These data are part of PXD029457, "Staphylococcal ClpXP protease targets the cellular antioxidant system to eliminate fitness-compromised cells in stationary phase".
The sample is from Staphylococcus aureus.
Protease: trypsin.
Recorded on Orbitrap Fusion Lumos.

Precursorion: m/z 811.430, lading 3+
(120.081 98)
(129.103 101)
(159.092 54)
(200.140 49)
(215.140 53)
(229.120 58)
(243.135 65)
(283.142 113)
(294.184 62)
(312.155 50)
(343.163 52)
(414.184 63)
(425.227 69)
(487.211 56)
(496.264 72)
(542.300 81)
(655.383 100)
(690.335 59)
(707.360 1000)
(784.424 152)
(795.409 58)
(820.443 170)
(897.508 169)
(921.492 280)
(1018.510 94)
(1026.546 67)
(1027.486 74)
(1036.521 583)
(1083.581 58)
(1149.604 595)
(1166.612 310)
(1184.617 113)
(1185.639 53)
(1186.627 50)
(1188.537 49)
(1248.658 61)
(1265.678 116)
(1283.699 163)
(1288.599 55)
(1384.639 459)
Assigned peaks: 294.184 (y(2) +FK) | 425.227 (y(3) +M) | 496.264 (y(4) +A) | 707.360 (y(6) +PN) | 820.443 (y(7) +L) | 921.492 (y(8) +T) | 1036.521 (y(9) +D) | 1149.604 (y(10) +L) | 1248.658 (y(11) +V) | 200.140 (b(2) +AK) | 542.300 (b(5) +QDV) | 655.383 (b(6) +I) | 784.424 (b(7) +E) | 897.508 (b(8) +L) | 1026.546 (b(9) +E) | 1083.581 (b(10) +G) | 1184.617 (b(11) +T) | 1283.699 (b(12) +V) | 129.103 (y(1)-H2O) | 690.335 (y(6)-NH3) | 1018.510 (y(9)-H2O) | 1166.612 (b(11)-H2O) | 1265.678 (b(12)-H2O) | 215.140 (int. TL) | 229.120 (int. LD) | 243.135 (int. IE) | 283.142 (int. PNA) | 343.163 (int. QDV) | 414.184 (int. PNAM) | 120.081 (imm. F)
Top hit: AKQDVIELEGTVLDTLPNAMFK
Assignment confidence: very high
Runners-up: none
Theoretical neutral mass: 2431.2669 Da
Bonds covered: 16 of 21
Protein match: Translation initiation factor IF-1 (infA, P65118)
Location: 2-23
Organism: Staphylococcus aureus
Neutral mass: 2431.268 Da